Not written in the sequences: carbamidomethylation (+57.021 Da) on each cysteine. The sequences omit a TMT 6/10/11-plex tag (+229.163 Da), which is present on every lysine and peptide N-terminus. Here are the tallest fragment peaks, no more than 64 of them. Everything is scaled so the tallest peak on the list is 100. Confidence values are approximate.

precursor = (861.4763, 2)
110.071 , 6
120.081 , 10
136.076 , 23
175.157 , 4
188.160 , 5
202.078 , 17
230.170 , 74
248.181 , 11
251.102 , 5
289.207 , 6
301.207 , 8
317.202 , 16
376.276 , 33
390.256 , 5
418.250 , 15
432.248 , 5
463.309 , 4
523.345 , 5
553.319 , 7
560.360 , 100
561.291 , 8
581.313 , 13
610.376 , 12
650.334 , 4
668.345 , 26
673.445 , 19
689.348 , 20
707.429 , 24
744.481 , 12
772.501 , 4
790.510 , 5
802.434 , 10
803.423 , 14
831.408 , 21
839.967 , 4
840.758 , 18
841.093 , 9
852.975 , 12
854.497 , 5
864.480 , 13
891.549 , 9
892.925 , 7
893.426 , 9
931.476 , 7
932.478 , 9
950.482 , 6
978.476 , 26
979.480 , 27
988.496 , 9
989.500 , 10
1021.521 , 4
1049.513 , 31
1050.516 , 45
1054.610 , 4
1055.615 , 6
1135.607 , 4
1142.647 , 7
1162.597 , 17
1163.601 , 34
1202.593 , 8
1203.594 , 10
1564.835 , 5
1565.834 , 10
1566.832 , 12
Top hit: STYSYFALPSK, probability 99%
Calculated monoisotopic mass: 1720.9442 Da
Mass error: -3.6 ppm
Observed mass: 1720.938 Da
Fragment annotation:
y1 +K: 376.276
y2 +S: 463.309
y3 +P: 560.360
y4 +L: 673.445
y5 +A: 744.481
y6 +F: 891.549
y7 +Y: 1054.610
b1 +S: 317.202
b2 +T: 418.250
b3 +Y: 581.313
b4 +S: 668.345
b5 +Y: 831.408
b6 +F: 978.476
b7 +A: 1049.513
b8 +L: 1162.597
b4-H2O: 650.334
a1: 289.207
a2: 390.256
a3: 553.319
a6: 950.482
a7: 1021.521
internal-YS: 251.102
imm. F: 120.081
imm. Y: 136.076
cleaved tag: 230.170
b6 isotope: 979.480

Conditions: The material is from Chryseobacterium sp. P567. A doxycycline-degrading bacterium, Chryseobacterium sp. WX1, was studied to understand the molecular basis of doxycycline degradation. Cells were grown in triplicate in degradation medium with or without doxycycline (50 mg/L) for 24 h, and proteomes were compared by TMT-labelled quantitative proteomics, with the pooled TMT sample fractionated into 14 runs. Sample conditions: strain: WX1; material: cells; time: 24 h; medium: doxycycline degradation medium. Peptides were generated by digestion with trypsin. Fragmentation: HCD; instrument: Orbitrap Exploris 480.